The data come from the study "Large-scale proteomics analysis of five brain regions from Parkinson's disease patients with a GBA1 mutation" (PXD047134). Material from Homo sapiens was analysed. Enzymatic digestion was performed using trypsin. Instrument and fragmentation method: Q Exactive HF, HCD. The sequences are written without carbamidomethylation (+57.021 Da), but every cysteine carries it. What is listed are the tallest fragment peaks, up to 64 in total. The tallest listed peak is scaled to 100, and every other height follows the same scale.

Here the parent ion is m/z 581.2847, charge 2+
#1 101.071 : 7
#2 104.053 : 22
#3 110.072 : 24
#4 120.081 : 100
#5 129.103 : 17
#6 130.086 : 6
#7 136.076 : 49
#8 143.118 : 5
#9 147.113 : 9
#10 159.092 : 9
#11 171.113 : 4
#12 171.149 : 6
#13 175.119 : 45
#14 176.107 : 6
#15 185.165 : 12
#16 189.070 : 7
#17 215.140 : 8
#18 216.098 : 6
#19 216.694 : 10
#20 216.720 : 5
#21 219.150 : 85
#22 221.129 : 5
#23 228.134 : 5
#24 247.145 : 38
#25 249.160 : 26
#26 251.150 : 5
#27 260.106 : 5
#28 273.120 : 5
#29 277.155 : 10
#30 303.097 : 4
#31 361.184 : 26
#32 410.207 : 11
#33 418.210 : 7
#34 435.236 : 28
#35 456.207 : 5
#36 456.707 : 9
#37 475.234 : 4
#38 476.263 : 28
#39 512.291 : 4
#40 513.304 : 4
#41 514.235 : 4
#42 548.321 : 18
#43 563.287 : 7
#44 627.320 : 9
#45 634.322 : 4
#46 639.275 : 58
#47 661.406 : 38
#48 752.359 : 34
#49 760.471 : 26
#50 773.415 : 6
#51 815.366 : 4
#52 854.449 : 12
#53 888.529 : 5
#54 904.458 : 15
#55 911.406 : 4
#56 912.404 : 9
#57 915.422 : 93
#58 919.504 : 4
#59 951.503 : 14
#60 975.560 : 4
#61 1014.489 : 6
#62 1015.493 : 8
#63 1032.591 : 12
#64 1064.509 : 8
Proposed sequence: FVYIYDADR, 0.99
Formula: C55H76N12O16 | Theoretical neutral mass: 1160.5502 Da | Error: +4.0 ppm | Cleavages seen: 6 of 8 | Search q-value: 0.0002 | Protein match: Glutamate receptor 1 (GRIA1, P42261) | Position in protein: 145-153 | Organism: Homo sapiens | Neutral mass: 1160.555 Da
Peak annotations:
imm F: 120.08
y7: 915.42
a2: 219.15
y5: 639.28
imm Y: 136.08
y1: 175.12
b2: 247.15
y6: 752.36
y3: 361.18
internal YI-CO: 249.16
b3: 410.21
internal YI: 277.16
y8: 1014.49
y2-NH3: 273.12